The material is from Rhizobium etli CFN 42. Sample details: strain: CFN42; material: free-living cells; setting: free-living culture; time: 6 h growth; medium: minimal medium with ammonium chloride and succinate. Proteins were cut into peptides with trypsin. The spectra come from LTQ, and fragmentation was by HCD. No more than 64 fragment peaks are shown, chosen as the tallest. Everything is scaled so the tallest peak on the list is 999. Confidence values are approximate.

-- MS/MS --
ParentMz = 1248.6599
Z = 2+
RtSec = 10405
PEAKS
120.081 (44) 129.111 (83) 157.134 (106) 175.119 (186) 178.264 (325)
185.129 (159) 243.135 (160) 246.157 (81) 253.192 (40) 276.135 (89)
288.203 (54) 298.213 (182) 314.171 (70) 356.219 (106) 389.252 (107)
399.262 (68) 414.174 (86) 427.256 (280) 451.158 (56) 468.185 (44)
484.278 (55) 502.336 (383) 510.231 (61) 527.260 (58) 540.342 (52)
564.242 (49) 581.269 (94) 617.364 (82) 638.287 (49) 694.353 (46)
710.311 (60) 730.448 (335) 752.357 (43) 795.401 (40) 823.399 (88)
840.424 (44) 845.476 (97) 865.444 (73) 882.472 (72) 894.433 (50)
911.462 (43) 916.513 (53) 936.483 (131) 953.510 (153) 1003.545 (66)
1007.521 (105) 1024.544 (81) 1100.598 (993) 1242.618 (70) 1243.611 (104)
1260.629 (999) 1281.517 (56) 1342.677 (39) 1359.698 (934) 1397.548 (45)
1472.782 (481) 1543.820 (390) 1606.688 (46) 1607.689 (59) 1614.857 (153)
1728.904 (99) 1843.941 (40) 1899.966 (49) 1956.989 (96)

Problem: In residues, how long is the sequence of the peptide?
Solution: A total of 24 residues.

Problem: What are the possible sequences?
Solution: AILELGGNNAAIVC(+57.02)PSADLDLTLR
P(correct): 99%

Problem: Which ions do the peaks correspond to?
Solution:
- 157.13: a2
- 175.12: y1
- 185.13: b2
- 243.14: int LE
- 288.20: y2
- 298.21: b3
- 356.22: int ILE
- 389.25: y3
- 399.26: a4
- 427.26: b4
- 502.34: y4
- 540.34: b5
- 617.36: y5
- 730.45: y6
- 845.48: y7
- 865.44: b9-NH3
- 882.47: b9
- 916.51: y8
- 936.48: b10-NH3
- 953.51: b10
- 1003.55: y9
- 1007.52: b11-NH3
- 1024.54: b11
- 1100.60: y10
- 1242.62: y11-H2O
- 1243.61: y11-NH3
- 1260.63: y11
- 1342.68: y12-NH3
- 1359.70: y12
- 1472.78: y13
- 1543.82: y14
- 1614.86: y15
- 1728.90: y16
- 1899.97: y18
- 1956.99: y19

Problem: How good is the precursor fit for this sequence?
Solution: The theoretical m/z is 1248.6600, which gives an error of -0.1 ppm.

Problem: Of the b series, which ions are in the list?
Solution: b2, b3, b4, b5, b9, b10 and b11.

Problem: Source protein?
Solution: aldehyde dehydrogenase (NAD(+)) (RHE_CH04055, Q2K2Y7), residues 263 to 286.